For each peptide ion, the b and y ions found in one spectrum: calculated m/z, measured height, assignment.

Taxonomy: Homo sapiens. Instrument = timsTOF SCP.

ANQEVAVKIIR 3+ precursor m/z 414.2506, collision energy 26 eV
<pre>
288.203 (int. 651) (y2)
314.146 (int. 302) (b3)
314.729 (int. 302) (y5++)
350.247 (int. 556) (y6++)
399.782 (int. 793) (y7++)
401.287 (int. 740) (y3)
464.303 (int. 497) (y8++)
529.382 (int. 1000) (y4)
585.354 (int. 266) (y10++)
628.450 (int. 302) (y5)
699.488 (int. 320) (y6)
798.556 (int. 308) (y7)
927.599 (int. 420) (y8)
</pre>

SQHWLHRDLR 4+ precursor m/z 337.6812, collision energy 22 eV
<pre>
288.203 (int. 1000) (y2)
348.699 (int. 723) (y5++)
403.230 (int. 743) (y3)
405.241 (int. 89) (y6++)
498.280 (int. 555) (y7++)
559.331 (int. 198) (y4)
809.474 (int. 287) (y6)
</pre>

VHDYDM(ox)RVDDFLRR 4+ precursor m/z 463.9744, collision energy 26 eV
<pre>
296.190 (int. 723) (y4++)
353.703 (int. 1000) (y5++)
411.217 (int. 861) (y6++)
444.304 (int. 218) (y3)
460.751 (int. 604) (y7++)
515.225 (int. 396) (b4)
591.373 (int. 574) (y4)
630.252 (int. 535) (b5)
706.399 (int. 426) (y5)
821.426 (int. 426) (y6)
</pre>

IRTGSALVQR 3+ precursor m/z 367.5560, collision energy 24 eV
<pre>
270.192 (int. 183) (b2)
303.178 (int. 655) (y2)
402.246 (int. 1000) (y3)
428.262 (int. 297) (b4)
515.294 (int. 323) (b5)
515.330 (int. 555) (y4)
586.331 (int. 424) (b6)
586.367 (int. 223) (y5)
673.399 (int. 284) (y6)
699.415 (int. 227) (b7)
</pre>

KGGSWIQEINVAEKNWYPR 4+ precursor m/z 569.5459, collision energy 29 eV
<pre>
272.172 (int. 698) (y2)
432.230 (int. 819) (y6++)
435.235 (int. 552) (y3)
516.257 (int. 431) (b5)
532.270 (int. 1000) (y8++)
581.804 (int. 983) (y9++)
621.314 (int. 431) (y4)
629.341 (int. 354) (b6)
638.825 (int. 638) (y10++)
695.367 (int. 310) (y11++)
735.357 (int. 414) (y5)
757.399 (int. 345) (b7)
759.889 (int. 733) (y12++)
863.452 (int. 284) (y6)
886.442 (int. 190) (b8)
992.495 (int. 371) (y7)
1063.532 (int. 612) (y8)
1113.569 (int. 224) (b10)
</pre>

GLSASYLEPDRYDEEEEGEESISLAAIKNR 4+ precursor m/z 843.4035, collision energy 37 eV
<pre>
258.145 (int. 590) (b3)
289.162 (int. 573) (y2)
301.193 (int. 649) (y5++)
329.182 (int. 513) (b4)
416.214 (int. 1000) (b5)
417.257 (int. 539) (y3)
436.769 (int. 632) (y8++)
493.311 (int. 504) (y9++)
530.341 (int. 957) (y4)
536.827 (int. 436) (y10++)
579.277 (int. 94) (b6)
595.296 (int. 94) (b11++)
601.349 (int. 171) (y11++)
601.378 (int. 453) (y5)
672.415 (int. 675) (y6)
676.828 (int. 598) (b12++)
692.361 (int. 487) (b7)
694.381 (int. 564) (y13++)
734.341 (int. 410) (b13++)
758.902 (int. 470) (y14++)
785.499 (int. 615) (y7)
821.404 (int. 402) (b8)
823.423 (int. 350) (y15++)
863.384 (int. 171) (b15++)
872.531 (int. 863) (y8)
952.466 (int. 402) (y17++)
985.615 (int. 179) (y9)
1072.647 (int. 299) (y10)
1201.690 (int. 436) (y11)
</pre>

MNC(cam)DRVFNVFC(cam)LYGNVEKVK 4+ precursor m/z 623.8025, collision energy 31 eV
<pre>
246.091 (int. 336) (b2)
374.276 (int. 750) (y3)
387.229 (int. 406) (y7++)
388.663 (int. 883) (b6++)
468.761 (int. 742) (y8++)
503.319 (int. 695) (y4)
519.218 (int. 1000) (b8++)
521.148 (int. 141) (b4)
568.752 (int. 281) (b9++)
602.387 (int. 94) (y5)
605.318 (int. 500) (y10++)
642.287 (int. 445) (b10++)
677.249 (int. 617) (b5)
678.853 (int. 688) (y11++)
716.430 (int. 492) (y6)
728.387 (int. 188) (y12++)
773.452 (int. 359) (y7)
776.318 (int. 422) (b6)
785.408 (int. 164) (y13++)
923.386 (int. 164) (b7)
936.515 (int. 273) (y8)
1037.429 (int. 664) (b8)
1049.599 (int. 78) (y9)
1136.498 (int. 234) (b9)
</pre>